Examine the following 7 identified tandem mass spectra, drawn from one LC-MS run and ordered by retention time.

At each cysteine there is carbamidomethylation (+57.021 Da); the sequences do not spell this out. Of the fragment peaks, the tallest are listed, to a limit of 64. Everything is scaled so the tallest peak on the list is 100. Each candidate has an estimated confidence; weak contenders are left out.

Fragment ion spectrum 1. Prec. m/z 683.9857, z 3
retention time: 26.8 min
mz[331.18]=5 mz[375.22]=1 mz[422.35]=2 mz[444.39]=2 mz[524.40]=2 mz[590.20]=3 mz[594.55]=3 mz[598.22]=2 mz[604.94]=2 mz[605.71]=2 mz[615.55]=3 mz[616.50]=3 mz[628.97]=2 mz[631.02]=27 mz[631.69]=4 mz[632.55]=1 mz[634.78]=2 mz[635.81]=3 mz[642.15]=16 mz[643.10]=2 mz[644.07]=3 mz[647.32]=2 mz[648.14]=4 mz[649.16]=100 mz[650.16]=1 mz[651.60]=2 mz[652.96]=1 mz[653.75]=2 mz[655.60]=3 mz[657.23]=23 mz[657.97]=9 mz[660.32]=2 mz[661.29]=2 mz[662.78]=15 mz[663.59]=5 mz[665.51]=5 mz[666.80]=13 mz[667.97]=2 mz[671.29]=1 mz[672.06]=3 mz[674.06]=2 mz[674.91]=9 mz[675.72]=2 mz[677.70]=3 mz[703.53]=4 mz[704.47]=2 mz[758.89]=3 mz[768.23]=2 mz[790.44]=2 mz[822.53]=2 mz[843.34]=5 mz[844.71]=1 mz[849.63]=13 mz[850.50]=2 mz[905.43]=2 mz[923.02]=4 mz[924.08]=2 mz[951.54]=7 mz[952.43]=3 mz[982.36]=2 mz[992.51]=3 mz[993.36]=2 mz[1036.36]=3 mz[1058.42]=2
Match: FGM[Oxidation]YEPIHGSAPDIAGQDK as its M+1 isotope
ID confidence: 99%
Elemental formula: C90H133N23O30S | Bond coverage: 8 of 18 | Precursor neutral mass: 2048.935 Da (M+1 peak)
Annotation:
mz[331.18]=5 [unassigned] mz[375.22]=1 [unassigned] mz[422.35]=2 [unassigned] mz[444.39]=2 [unassigned] mz[524.40]=2 [unassigned] mz[590.20]=3 [unassigned] mz[594.55]=3 [unassigned] mz[598.22]=2 [y12^2] mz[604.94]=2 [unassigned] mz[605.71]=2 [unassigned] mz[615.55]=3 [unassigned] mz[616.50]=3 [unassigned] mz[628.97]=2 [unassigned] mz[631.02]=27 [y6] mz[631.69]=4 [unassigned] mz[632.55]=1 [unassigned] mz[634.78]=2 [unassigned] mz[635.81]=3 [unassigned] mz[642.15]=16 [unassigned] mz[643.10]=2 [unassigned] mz[644.07]=3 [b5] mz[647.32]=2 [unassigned] mz[648.14]=4 [unassigned] mz[649.16]=100 [unassigned] mz[650.16]=1 [unassigned] mz[651.60]=2 [unassigned] mz[652.96]=1 [unassigned] mz[653.75]=2 [unassigned] mz[655.60]=3 [unassigned] mz[657.23]=23 [unassigned] mz[657.97]=9 [unassigned] mz[660.32]=2 [unassigned] mz[661.29]=2 [unassigned] mz[662.78]=15 [unassigned] mz[663.59]=5 [unassigned] mz[665.51]=5 [unassigned] mz[666.80]=13 [unassigned] mz[667.97]=2 [unassigned] mz[671.29]=1 [unassigned] mz[672.06]=3 [unassigned] mz[674.06]=2 [unassigned] mz[674.91]=9 [unassigned] mz[675.72]=2 [unassigned] mz[677.70]=3 [unassigned] mz[703.53]=4 [y14^2] mz[704.47]=2 [unassigned] mz[758.89]=3 [unassigned] mz[768.23]=2 [unassigned] mz[790.44]=2 [unassigned] mz[822.53]=2 [unassigned] mz[843.34]=5 [y8] mz[844.71]=1 [unassigned] mz[849.63]=13 [y16^2] mz[850.50]=2 [unassigned] mz[905.43]=2 [unassigned] mz[923.02]=4 [y17^2] mz[924.08]=2 [unassigned] mz[951.54]=7 [y18^2] mz[952.43]=3 [unassigned] mz[982.36]=2 [unassigned] mz[992.51]=3 [unassigned] mz[993.36]=2 [unassigned] mz[1036.36]=3 [unassigned] mz[1058.42]=2 [y11]

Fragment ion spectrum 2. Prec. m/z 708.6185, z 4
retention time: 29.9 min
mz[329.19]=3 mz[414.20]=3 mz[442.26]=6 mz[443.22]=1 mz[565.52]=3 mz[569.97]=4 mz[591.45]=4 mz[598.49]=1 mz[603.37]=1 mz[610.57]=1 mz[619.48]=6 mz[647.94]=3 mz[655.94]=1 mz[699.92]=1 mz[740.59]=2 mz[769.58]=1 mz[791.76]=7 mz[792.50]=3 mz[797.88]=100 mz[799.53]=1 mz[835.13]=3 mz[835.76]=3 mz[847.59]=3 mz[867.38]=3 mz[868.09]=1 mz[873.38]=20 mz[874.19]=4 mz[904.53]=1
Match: TLNIPEDKLNVN[Deamidated]GGAIALGHPVGASGCR
ID confidence: 85%
Elemental formula: C120H199N37O40S | Bond coverage: 7 of 27 | Precursor neutral mass: 2830.445 Da
Annotation:
mz[329.19]=3 [b3] mz[414.20]=3 [unassigned] mz[442.26]=6 [b4] mz[443.22]=1 [b4 13C] mz[565.52]=3 [y18^3] mz[569.97]=4 [b10^2] mz[591.45]=4 [y12^2] mz[598.49]=1 [unassigned] mz[603.37]=1 [unassigned] mz[610.57]=1 [unassigned] mz[619.48]=6 [b11^2] mz[647.94]=3 [y13^2] mz[655.94]=1 [unassigned] mz[699.92]=1 [unassigned] mz[740.59]=2 [unassigned] mz[769.58]=1 [unassigned] mz[791.76]=7 [unassigned] mz[792.50]=3 [unassigned] mz[797.88]=100 [y17^2] mz[799.53]=1 [unassigned] mz[835.13]=3 [unassigned] mz[835.76]=3 [unassigned] mz[847.59]=3 [y18^2] mz[867.38]=3 [unassigned] mz[868.09]=1 [unassigned] mz[873.38]=20 [y26^3] mz[874.19]=4 [unassigned] mz[904.53]=1 [unassigned]

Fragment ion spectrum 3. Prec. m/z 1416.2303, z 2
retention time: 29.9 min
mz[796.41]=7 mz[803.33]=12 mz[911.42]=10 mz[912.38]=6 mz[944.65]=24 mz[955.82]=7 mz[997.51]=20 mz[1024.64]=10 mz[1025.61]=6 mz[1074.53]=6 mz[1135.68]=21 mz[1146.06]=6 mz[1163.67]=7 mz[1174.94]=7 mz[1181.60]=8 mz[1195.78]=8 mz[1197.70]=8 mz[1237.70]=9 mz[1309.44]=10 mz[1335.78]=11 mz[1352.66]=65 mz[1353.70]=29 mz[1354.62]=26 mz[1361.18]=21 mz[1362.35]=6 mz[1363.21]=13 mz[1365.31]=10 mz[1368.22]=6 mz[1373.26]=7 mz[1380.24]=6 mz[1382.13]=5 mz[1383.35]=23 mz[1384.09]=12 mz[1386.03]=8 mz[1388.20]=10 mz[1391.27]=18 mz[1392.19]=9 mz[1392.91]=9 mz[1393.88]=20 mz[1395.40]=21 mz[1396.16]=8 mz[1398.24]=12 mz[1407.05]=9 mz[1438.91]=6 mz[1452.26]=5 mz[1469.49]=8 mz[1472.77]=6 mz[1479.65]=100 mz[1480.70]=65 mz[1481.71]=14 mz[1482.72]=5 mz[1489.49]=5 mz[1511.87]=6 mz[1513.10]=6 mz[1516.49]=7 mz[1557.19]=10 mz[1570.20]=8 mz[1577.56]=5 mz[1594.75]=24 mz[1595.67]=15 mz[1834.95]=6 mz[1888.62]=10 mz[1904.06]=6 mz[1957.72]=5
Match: TLNIPEDKLNVN[Deamidated]GGAIALGHPVGASGCR
ID confidence: 90%
Elemental formula: C120H199N37O40S | Bond coverage: 9 of 27 | Precursor neutral mass: 2830.446 Da
Annotation:
mz[796.41]=7 [unassigned] mz[803.33]=12 [y8] mz[911.42]=10 [b8] mz[912.38]=6 [b8 13C] mz[944.65]=24 [unassigned] mz[955.82]=7 [unassigned] mz[997.51]=20 [y10] mz[1024.64]=10 [b9] mz[1025.61]=6 [b9 13C] mz[1074.53]=6 [unassigned] mz[1135.68]=21 [unassigned] mz[1146.06]=6 [unassigned] mz[1163.67]=7 [y12-H2O] mz[1174.94]=7 [unassigned] mz[1181.60]=8 [y12] mz[1195.78]=8 [y24^2] mz[1197.70]=8 [unassigned] mz[1237.70]=9 [b11] mz[1309.44]=10 [y26^2] mz[1335.78]=11 [b12-NH3] mz[1352.66]=65 [b12] mz[1353.70]=29 [b12 13C] mz[1354.62]=26 [unassigned] mz[1361.18]=21 [unassigned] mz[1362.35]=6 [unassigned] mz[1363.21]=13 [unassigned] mz[1365.31]=10 [unassigned] mz[1368.22]=6 [unassigned] mz[1373.26]=7 [unassigned] mz[1380.24]=6 [unassigned] mz[1382.13]=5 [unassigned] mz[1383.35]=23 [unassigned] mz[1384.09]=12 [unassigned] mz[1386.03]=8 [unassigned] mz[1388.20]=10 [unassigned] mz[1391.27]=18 [unassigned] mz[1392.19]=9 [unassigned] mz[1392.91]=9 [unassigned] mz[1393.88]=20 [unassigned] mz[1395.40]=21 [unassigned] mz[1396.16]=8 [unassigned] mz[1398.24]=12 [unassigned] mz[1407.05]=9 [precursor-H2O^2] mz[1438.91]=6 [unassigned] mz[1452.26]=5 [unassigned] mz[1469.49]=8 [unassigned] mz[1472.77]=6 [unassigned] mz[1479.65]=100 [y16] mz[1480.70]=65 [y16 13C] mz[1481.71]=14 [unassigned] mz[1482.72]=5 [unassigned] mz[1489.49]=5 [unassigned] mz[1511.87]=6 [unassigned] mz[1513.10]=6 [unassigned] mz[1516.49]=7 [unassigned] mz[1557.19]=10 [unassigned] mz[1570.20]=8 [unassigned] mz[1577.56]=5 [unassigned] mz[1594.75]=24 [y17] mz[1595.67]=15 [y17 13C] mz[1834.95]=6 [b18] mz[1888.62]=10 [unassigned] mz[1904.06]=6 [unassigned] mz[1957.72]=5 [unassigned]

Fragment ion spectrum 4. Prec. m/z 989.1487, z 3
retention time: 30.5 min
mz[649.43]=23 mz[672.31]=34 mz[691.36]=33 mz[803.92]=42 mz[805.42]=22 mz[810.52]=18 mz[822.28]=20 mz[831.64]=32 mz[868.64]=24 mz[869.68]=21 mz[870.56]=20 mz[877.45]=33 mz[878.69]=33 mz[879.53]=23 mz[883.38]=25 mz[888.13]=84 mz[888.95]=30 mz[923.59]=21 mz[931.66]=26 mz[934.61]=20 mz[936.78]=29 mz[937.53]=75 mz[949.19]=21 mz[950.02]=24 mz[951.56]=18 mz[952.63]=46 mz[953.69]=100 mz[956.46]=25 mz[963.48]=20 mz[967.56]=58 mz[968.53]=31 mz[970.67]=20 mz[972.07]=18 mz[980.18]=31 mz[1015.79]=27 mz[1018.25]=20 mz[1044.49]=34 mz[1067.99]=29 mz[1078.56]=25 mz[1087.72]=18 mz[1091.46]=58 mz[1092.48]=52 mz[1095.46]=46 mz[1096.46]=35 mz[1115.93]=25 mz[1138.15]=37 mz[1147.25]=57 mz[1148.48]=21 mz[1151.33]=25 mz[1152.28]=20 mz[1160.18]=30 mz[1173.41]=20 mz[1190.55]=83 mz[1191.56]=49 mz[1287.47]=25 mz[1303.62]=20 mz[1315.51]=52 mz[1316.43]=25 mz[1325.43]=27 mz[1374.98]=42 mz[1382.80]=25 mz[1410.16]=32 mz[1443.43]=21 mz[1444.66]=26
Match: VADHIIDLGPEGGDGGGTIVCTGTPEEVAK as its M+1 isotope
ID confidence: 90%
Elemental formula: C125H202N34O47S | Bond coverage: 11 of 29 | Precursor neutral mass: 2964.424 Da (M+1 peak)
Annotation:
mz[649.43]=23 [b6] mz[672.31]=34 [y6] mz[691.36]=33 [unassigned] mz[803.92]=42 [unassigned] mz[805.42]=22 [unassigned] mz[810.52]=18 [unassigned] mz[822.28]=20 [unassigned] mz[831.64]=32 [b18^2] mz[868.64]=24 [unassigned] mz[869.68]=21 [unassigned] mz[870.56]=20 [unassigned] mz[877.45]=33 [b8] mz[878.69]=33 [unassigned] mz[879.53]=23 [unassigned] mz[883.38]=25 [unassigned] mz[888.13]=84 [b19^2] mz[888.95]=30 [unassigned] mz[923.59]=21 [unassigned] mz[931.66]=26 [y9] mz[934.61]=20 [b9] mz[936.78]=29 [unassigned] mz[937.53]=75 [b20^2] mz[949.19]=21 [unassigned] mz[950.02]=24 [unassigned] mz[951.56]=18 [unassigned] mz[952.63]=46 [unassigned] mz[953.69]=100 [unassigned] mz[956.46]=25 [unassigned] mz[963.48]=20 [unassigned] mz[967.56]=58 [y20^2] mz[968.53]=31 [unassigned] mz[970.67]=20 [unassigned] mz[972.07]=18 [unassigned] mz[980.18]=31 [unassigned] mz[1015.79]=27 [y21^2] mz[1018.25]=20 [unassigned] mz[1044.49]=34 [y22^2] mz[1067.99]=29 [b22^2] mz[1078.56]=25 [unassigned] mz[1087.72]=18 [b23-H2O^2] mz[1091.46]=58 [y10] mz[1092.48]=52 [unassigned] mz[1095.46]=46 [unassigned] mz[1096.46]=35 [unassigned] mz[1115.93]=25 [unassigned] mz[1138.15]=37 [unassigned] mz[1147.25]=57 [b24^2] mz[1148.48]=21 [unassigned] mz[1151.33]=25 [unassigned] mz[1152.28]=20 [unassigned] mz[1160.18]=30 [unassigned] mz[1173.41]=20 [unassigned] mz[1190.55]=83 [y11] mz[1191.56]=49 [y11 13C] mz[1287.47]=25 [unassigned] mz[1303.62]=20 [y12] mz[1315.51]=52 [unassigned] mz[1316.43]=25 [unassigned] mz[1325.43]=27 [unassigned] mz[1374.98]=42 [unassigned] mz[1382.80]=25 [unassigned] mz[1410.16]=32 [b29^2] mz[1443.43]=21 [unassigned] mz[1444.66]=26 [y14-NH3]

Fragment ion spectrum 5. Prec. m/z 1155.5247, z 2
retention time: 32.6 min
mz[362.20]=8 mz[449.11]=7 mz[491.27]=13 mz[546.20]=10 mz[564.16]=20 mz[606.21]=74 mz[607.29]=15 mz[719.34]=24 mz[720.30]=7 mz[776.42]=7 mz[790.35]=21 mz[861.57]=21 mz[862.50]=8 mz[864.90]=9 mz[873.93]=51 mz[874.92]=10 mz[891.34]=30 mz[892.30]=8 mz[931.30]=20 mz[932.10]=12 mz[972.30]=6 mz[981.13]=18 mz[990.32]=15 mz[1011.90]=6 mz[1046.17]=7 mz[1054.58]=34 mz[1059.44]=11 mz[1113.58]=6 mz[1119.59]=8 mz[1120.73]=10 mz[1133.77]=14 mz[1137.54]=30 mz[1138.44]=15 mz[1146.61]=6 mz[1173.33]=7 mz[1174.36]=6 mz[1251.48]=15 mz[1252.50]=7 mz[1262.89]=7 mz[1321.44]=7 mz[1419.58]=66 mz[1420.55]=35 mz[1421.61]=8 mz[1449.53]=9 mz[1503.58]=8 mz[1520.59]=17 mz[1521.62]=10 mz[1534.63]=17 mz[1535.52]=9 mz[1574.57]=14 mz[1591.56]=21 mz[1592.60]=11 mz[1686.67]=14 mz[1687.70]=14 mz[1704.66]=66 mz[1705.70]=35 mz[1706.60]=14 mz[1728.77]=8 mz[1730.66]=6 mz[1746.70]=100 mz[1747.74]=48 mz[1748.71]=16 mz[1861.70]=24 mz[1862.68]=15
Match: TTFVDPDDPANFEAAIN[Deamidated]ENTK
ID confidence: 85%
Alternative assignments: TTFVDPDDPANFEAAINEN[Deamidated]TK, probability 15%
These differ only in where the modification sits.
Elemental formula: C100H148N24O39 | Bond coverage: 15 of 20 | Precursor neutral mass: 2309.035 Da
Annotation, assuming the first:
mz[362.20]=8 [y3] mz[449.11]=7 [b4] mz[491.27]=13 [y4] mz[546.20]=10 [b5-H2O] mz[564.16]=20 [b5] mz[606.21]=74 [y5] mz[607.29]=15 [y5 13C] mz[719.34]=24 [y6] mz[720.30]=7 [y6 13C] mz[776.42]=7 [b7] mz[790.35]=21 [y7] mz[861.57]=21 [unassigned] mz[862.50]=8 [unassigned] mz[864.90]=9 [y16-H2O^2] mz[873.93]=51 [y16^2] mz[874.92]=10 [unassigned] mz[891.34]=30 [b8] mz[892.30]=8 [b8 13C] mz[931.30]=20 [y17^2] mz[932.10]=12 [unassigned] mz[972.30]=6 [unassigned] mz[981.13]=18 [y18^2] mz[990.32]=15 [y9] mz[1011.90]=6 [unassigned] mz[1046.17]=7 [unassigned] mz[1054.58]=34 [y19^2] mz[1059.44]=11 [b10] mz[1113.58]=6 [unassigned] mz[1119.59]=8 [y10-H2O] mz[1120.73]=10 [unassigned] mz[1133.77]=14 [unassigned] mz[1137.54]=30 [y10] mz[1138.44]=15 [y10 13C] mz[1146.61]=6 [precursor-H2O^2] mz[1173.33]=7 [b11] mz[1174.36]=6 [b11 13C] mz[1251.48]=15 [y11] mz[1252.50]=7 [y11 13C] mz[1262.89]=7 [unassigned] mz[1321.44]=7 [unassigned] mz[1419.58]=66 [y13] mz[1420.55]=35 [y13 13C] mz[1421.61]=8 [unassigned] mz[1449.53]=9 [b13] mz[1503.58]=8 [b14-NH3] mz[1520.59]=17 [b14] mz[1521.62]=10 [b14 13C] mz[1534.63]=17 [y14] mz[1535.52]=9 [y14 13C] mz[1574.57]=14 [b15-NH3] mz[1591.56]=21 [b15] mz[1592.60]=11 [b15 13C] mz[1686.67]=14 [b16-H2O] mz[1687.70]=14 [unassigned] mz[1704.66]=66 [b16] mz[1705.70]=35 [b16 13C] mz[1706.60]=14 [unassigned] mz[1728.77]=8 [y16-H2O] mz[1730.66]=6 [unassigned] mz[1746.70]=100 [y16] mz[1747.74]=48 [y16 13C] mz[1748.71]=16 [unassigned] mz[1861.70]=24 [y17] mz[1862.68]=15 [y17 13C]

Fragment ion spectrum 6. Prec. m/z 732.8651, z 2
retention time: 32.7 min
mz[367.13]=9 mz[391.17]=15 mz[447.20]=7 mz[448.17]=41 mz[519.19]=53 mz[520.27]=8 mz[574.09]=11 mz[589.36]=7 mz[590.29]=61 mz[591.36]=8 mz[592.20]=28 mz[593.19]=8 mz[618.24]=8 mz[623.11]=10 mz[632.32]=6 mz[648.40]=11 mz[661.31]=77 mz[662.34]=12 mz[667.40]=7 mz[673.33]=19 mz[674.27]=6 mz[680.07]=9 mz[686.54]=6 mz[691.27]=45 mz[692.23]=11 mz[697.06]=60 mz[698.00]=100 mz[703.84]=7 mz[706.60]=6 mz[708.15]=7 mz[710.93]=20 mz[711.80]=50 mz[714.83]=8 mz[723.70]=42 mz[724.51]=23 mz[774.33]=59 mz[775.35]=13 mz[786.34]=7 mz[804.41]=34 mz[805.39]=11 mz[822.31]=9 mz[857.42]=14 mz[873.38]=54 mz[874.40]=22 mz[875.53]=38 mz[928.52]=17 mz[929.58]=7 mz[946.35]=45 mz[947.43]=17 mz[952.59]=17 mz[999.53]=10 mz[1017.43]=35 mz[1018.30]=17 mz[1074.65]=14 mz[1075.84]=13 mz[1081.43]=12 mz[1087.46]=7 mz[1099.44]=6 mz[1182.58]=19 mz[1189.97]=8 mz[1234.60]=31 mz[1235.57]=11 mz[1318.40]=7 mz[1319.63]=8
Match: TEFDVVLAAAGDQ[Deamidated]K
ID confidence: 98%
Elemental formula: C64H101N15O24 | Bond coverage: 9 of 13 | Precursor neutral mass: 1463.716 Da
Annotation:
mz[367.13]=9 [unassigned] mz[391.17]=15 [y3] mz[447.20]=7 [unassigned] mz[448.17]=41 [y4] mz[519.19]=53 [y5] mz[520.27]=8 [y5 13C] mz[574.09]=11 [unassigned] mz[589.36]=7 [unassigned] mz[590.29]=61 [y6] mz[591.36]=8 [y6 13C] mz[592.20]=28 [b5] mz[593.19]=8 [b5 13C] mz[618.24]=8 [y12^2] mz[623.11]=10 [unassigned] mz[632.32]=6 [unassigned] mz[648.40]=11 [unassigned] mz[661.31]=77 [y7] mz[662.34]=12 [y7 13C] mz[667.40]=7 [unassigned] mz[673.33]=19 [b6-H2O or y13-H2O^2] mz[674.27]=6 [unassigned] mz[680.07]=9 [unassigned] mz[686.54]=6 [unassigned] mz[691.27]=45 [b6] mz[692.23]=11 [b6 13C] mz[697.06]=60 [unassigned] mz[698.00]=100 [unassigned] mz[703.84]=7 [unassigned] mz[706.60]=6 [unassigned] mz[708.15]=7 [unassigned] mz[710.93]=20 [unassigned] mz[711.80]=50 [unassigned] mz[714.83]=8 [unassigned] mz[723.70]=42 [precursor-H2O^2] mz[724.51]=23 [unassigned] mz[774.33]=59 [y8] mz[775.35]=13 [y8 13C] mz[786.34]=7 [b7-H2O] mz[804.41]=34 [b7] mz[805.39]=11 [b7 13C] mz[822.31]=9 [unassigned] mz[857.42]=14 [b8-H2O] mz[873.38]=54 [y9] mz[874.40]=22 [y9 13C] mz[875.53]=38 [b8] mz[928.52]=17 [b9-H2O] mz[929.58]=7 [b9-H2O 13C] mz[946.35]=45 [b9] mz[947.43]=17 [b9 13C] mz[952.59]=17 [unassigned] mz[999.53]=10 [b10-H2O] mz[1017.43]=35 [b10] mz[1018.30]=17 [b10 13C] mz[1074.65]=14 [b11] mz[1075.84]=13 [unassigned] mz[1081.43]=12 [unassigned] mz[1087.46]=7 [y11] mz[1099.44]=6 [unassigned] mz[1182.58]=19 [unassigned] mz[1189.97]=8 [unassigned] mz[1234.60]=31 [y12] mz[1235.57]=11 [y12 13C] mz[1318.40]=7 [unassigned] mz[1319.63]=8 [unassigned]

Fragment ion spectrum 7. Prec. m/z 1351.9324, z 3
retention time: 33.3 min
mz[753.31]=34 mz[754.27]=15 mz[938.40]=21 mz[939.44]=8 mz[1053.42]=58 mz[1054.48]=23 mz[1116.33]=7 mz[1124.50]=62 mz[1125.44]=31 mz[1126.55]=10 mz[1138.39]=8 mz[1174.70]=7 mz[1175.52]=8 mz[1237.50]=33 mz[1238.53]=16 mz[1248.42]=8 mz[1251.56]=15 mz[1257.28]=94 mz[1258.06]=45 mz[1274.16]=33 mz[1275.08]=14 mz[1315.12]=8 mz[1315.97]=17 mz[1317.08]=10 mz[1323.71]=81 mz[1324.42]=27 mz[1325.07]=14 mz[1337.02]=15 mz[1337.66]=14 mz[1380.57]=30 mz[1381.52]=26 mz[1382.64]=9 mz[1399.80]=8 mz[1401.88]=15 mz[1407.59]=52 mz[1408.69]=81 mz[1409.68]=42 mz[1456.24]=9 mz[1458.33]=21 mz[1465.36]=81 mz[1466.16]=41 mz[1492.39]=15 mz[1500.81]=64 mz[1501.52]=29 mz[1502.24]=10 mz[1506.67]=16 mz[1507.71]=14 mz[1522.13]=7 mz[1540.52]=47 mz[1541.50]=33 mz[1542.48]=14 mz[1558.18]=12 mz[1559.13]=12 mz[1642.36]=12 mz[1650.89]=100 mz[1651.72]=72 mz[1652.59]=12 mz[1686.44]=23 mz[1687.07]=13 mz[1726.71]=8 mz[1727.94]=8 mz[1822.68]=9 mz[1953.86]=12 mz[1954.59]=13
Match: HIGDCVAPCQLECPGQTDCQGYVGLIAN[Deamidated]GEYEEAIK as its M+1 isotope
ID confidence: 90%
Elemental formula: C170H262N46O61S4 | Bond coverage: 15 of 35 | Precursor neutral mass: 4052.775 Da (M+1 peak)
Annotation:
mz[753.31]=34 [b7] mz[754.27]=15 [b7 13C] mz[938.40]=21 [y8] mz[939.44]=8 [y8 13C] mz[1053.42]=58 [y9] mz[1054.48]=23 [y9 13C] mz[1116.33]=7 [y20^2] mz[1124.50]=62 [y10] mz[1125.44]=31 [y10 13C] mz[1126.55]=10 [unassigned] mz[1138.39]=8 [b10] mz[1174.70]=7 [unassigned] mz[1175.52]=8 [unassigned] mz[1237.50]=33 [y11] mz[1238.53]=16 [y11 13C] mz[1248.42]=8 [unassigned] mz[1251.56]=15 [b11] mz[1257.28]=94 [y23^2] mz[1258.06]=45 [unassigned] mz[1274.16]=33 [b22^2] mz[1275.08]=14 [unassigned] mz[1315.12]=8 [unassigned] mz[1315.97]=17 [unassigned] mz[1317.08]=10 [unassigned] mz[1323.71]=81 [b23^2] mz[1324.42]=27 [unassigned] mz[1325.07]=14 [unassigned] mz[1337.02]=15 [y24^2] mz[1337.66]=14 [unassigned] mz[1380.57]=30 [b12] mz[1381.52]=26 [b12 13C] mz[1382.64]=9 [unassigned] mz[1399.80]=8 [b25-H2O^2] mz[1401.88]=15 [y25^2] mz[1407.59]=52 [y13] mz[1408.69]=81 [b25^2] mz[1409.68]=42 [unassigned] mz[1456.24]=9 [b26-H2O^2] mz[1458.33]=21 [y26^2] mz[1465.36]=81 [b26^2] mz[1466.16]=41 [unassigned] mz[1492.39]=15 [unassigned] mz[1500.81]=64 [b27^2] mz[1501.52]=29 [unassigned] mz[1502.24]=10 [unassigned] mz[1506.67]=16 [y14] mz[1507.71]=14 [y14 13C] mz[1522.13]=7 [y27^2] mz[1540.52]=47 [b13] mz[1541.50]=33 [b13 13C] mz[1542.48]=14 [unassigned] mz[1558.18]=12 [b28^2] mz[1559.13]=12 [unassigned] mz[1642.36]=12 [b30-H2O^2 or y29-NH3^2] mz[1650.89]=100 [y29^2] mz[1651.72]=72 [unassigned] mz[1652.59]=12 [unassigned] mz[1686.44]=23 [y30^2] mz[1687.07]=13 [unassigned] mz[1726.71]=8 [unassigned] mz[1727.94]=8 [unassigned] mz[1822.68]=9 [b16] mz[1953.86]=12 [b35^2] mz[1954.59]=13 [unassigned]

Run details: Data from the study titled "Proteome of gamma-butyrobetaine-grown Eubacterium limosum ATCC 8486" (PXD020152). Origin (species): Eubacterium limosum. The sample: strain: ATCC 8486; genome: CP019962.1; material: cells; treatment: gamma-butyrobetaine as growth substrate; dose: 50 mM; medium: defined anaerobic low salt medium. Protein digestion was performed with trypsin. Acquisition was done on Orbitrap Fusion. Fragment tolerance: 0.5 m/z.